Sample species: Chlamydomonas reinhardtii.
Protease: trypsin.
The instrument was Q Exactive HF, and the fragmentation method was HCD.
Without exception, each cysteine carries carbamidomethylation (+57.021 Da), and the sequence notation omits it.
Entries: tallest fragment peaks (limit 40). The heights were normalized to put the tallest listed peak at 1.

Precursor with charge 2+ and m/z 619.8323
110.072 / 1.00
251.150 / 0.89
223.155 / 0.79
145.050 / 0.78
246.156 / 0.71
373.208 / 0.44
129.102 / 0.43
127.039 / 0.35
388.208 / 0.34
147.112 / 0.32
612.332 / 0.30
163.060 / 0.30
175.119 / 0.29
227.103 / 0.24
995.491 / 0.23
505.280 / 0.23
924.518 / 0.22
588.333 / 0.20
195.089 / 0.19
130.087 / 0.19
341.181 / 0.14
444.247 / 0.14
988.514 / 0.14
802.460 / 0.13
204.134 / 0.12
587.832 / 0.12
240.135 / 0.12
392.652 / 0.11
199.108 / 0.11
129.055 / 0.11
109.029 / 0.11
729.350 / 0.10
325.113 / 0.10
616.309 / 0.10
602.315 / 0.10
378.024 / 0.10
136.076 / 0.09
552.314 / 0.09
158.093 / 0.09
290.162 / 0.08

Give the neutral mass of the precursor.
1237.650 Da = 2 × (m/z − 1.00728).

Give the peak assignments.
ion	m/z
imm(H)	110.072
y1-H2O	129.102
y1-NH3	130.087
y1	147.112
a2	223.155
internal-PAA	240.135
b2	251.150
y3	373.208
y4	444.247
precursor-CH4SO++	587.832
y6	612.332
b8-CH4SO	802.460
y9-CH4SO	924.518
y9	988.514

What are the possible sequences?
HLTM(+15.99)KPAAPEK [0.99]